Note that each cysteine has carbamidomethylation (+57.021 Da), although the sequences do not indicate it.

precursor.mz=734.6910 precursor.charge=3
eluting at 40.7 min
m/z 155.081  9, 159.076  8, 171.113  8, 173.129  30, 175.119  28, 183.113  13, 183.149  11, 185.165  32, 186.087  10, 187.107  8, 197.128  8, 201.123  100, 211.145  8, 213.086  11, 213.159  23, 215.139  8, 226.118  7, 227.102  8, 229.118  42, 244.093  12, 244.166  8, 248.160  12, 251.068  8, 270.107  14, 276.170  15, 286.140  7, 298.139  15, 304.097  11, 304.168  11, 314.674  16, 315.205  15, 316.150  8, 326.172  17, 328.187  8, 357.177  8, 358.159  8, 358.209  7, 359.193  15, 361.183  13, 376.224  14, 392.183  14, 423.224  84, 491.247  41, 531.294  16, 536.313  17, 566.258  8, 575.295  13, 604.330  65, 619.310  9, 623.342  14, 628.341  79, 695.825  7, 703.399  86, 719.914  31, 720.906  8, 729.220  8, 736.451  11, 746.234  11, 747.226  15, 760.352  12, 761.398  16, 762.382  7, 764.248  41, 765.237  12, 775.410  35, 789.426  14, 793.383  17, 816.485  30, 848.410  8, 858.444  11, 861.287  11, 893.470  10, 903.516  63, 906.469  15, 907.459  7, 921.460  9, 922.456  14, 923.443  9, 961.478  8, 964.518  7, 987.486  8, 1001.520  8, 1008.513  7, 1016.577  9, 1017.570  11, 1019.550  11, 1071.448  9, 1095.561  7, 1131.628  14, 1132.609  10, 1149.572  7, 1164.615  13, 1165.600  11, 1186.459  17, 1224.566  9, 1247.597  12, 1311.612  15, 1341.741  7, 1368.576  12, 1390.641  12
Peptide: ASSDCENPPLDISIVIDQTK (99%)
Formula: C92H152N24O36S; Calculated mass: 2201.0522 Da; Precursor error: -0.5 ppm; Explained intensity: 39%; Bond coverage: 13 of 19; Specificity: one end was not made by the enzyme; Order taken from the database: A1-S2, S3-D4, C5-N7, P9-L10, T19-K20
Peak annotations: y2 = 248.160, y3 = 376.224, y4 = 491.247, y5 = 604.330, y6 = 703.399, y7 = 816.485, y8 = 903.516, y10 = 1131.628, y12 = 1341.741, y13^2+ = 719.914, y16^2+ = 921.460, b2 = 159.076, b7 = 764.248, b10 = 1071.448, b11 = 1186.459, y3-H2O = 358.209, y3-NH3 = 359.193, b7-H2O = 746.234, b7-NH3 = 747.226, b13-H2O = 1368.576, int. DIS-H2O = 298.139, int. DIS = 316.150, int. PLD = 326.172, int. VID = 328.187, int. IDQ = 357.177, int. PPLD = 423.224, int. PPLDIS = 623.342

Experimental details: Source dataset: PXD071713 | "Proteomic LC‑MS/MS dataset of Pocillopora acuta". Sample organism: Pocillopora acuta. Conditions of this sample: material: whole larvae (pool of 10); time: stage 4 settler. The enzyme used for digestion was trypsin. Spectra were recorded on Q Exactive HF using HCD fragmentation.